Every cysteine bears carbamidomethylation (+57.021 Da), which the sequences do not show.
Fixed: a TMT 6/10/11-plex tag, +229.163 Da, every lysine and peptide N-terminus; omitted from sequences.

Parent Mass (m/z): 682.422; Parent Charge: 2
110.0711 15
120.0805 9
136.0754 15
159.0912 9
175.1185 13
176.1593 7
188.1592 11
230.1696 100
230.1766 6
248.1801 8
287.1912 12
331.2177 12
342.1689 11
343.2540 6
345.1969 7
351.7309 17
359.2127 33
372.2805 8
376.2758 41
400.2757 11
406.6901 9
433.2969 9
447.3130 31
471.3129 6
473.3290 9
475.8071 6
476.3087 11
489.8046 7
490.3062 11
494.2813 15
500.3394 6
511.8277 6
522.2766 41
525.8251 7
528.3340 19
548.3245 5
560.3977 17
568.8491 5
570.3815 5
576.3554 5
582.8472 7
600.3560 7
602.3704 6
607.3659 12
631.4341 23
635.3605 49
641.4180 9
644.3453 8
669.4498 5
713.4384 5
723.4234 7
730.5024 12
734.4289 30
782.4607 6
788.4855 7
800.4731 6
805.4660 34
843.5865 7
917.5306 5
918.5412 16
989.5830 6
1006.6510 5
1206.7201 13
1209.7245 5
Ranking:
- GLQLFEAK: 99%
PTMs: only the fixed ones
Elemental formula: C58[13C]8H108N12[15N]2O16
Intensity explained: 31%
Cleavages seen: 7 of 7
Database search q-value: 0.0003
From protein: Pleckstrin homology like domain family A member 3 (PHLDA3, A0A8D1F5L7)
Precursor neutral mass: 1362.829 Da
Order taken from the database: none
Assigned peaks:
110.0711 15 unassigned
120.0805 9 Imm-F
136.0754 15 unassigned
159.0912 9 unassigned
175.1185 13 unassigned
176.1593 7 unassigned
188.1592 11 unassigned
230.1696 100 cleaved tag
230.1766 6 unassigned
248.1801 8 unassigned
287.1912 12 b1
331.2177 12 unassigned
342.1689 11 unassigned
343.2540 6 unassigned
345.1969 7 unassigned
351.7309 17 unassigned
359.2127 33 unassigned
372.2805 8 a2
376.2758 41 y1
400.2757 11 b2
406.6901 9 unassigned
433.2969 9 unassigned
447.3130 31 y2
471.3129 6 unassigned
473.3290 9 unassigned
475.8071 6 unassigned
476.3087 11 unassigned
489.8046 7 unassigned
490.3062 11 unassigned
494.2813 15 unassigned
500.3394 6 a3
511.8277 6 unassigned
522.2766 41 unassigned
525.8251 7 unassigned
528.3340 19 b3
548.3245 5 unassigned
560.3977 17 unassigned
568.8491 5 unassigned
570.3815 5 unassigned
576.3554 5 y3
582.8472 7 unassigned
600.3560 7 unassigned
602.3704 6 unassigned
607.3659 12 unassigned
631.4341 23 unassigned
635.3605 49 unassigned
641.4180 9 b4
644.3453 8 unassigned
669.4498 5 unassigned
713.4384 5 unassigned
723.4234 7 y4
730.5024 12 unassigned
734.4289 30 unassigned
782.4607 6 unassigned
788.4855 7 b5
800.4731 6 unassigned
805.4660 34 unassigned
843.5865 7 unassigned
917.5306 5 b6
918.5412 16 unassigned
989.5830 6 unassigned
1006.6510 5 unassigned
1206.7201 13 unassigned
1209.7245 5 unassigned
Probably mixed in: LQEISVVSAADTPEK (3+), giving 471.3129 = b2; 600.3560 = b3; 602.3704 = y3; 713.4384 = b4; 800.4731 = b5

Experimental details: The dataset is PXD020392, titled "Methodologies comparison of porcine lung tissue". The sample was obtained from Sus scrofa domesticus. The sample: material: lung tissue; tmt mix: control and hydrogen sulfide inhalation lung samples; fraction: fraction 4. Enzyme: trypsin. Fragmentation by HCD; spectra measured on Orbitrap Fusion Lumos.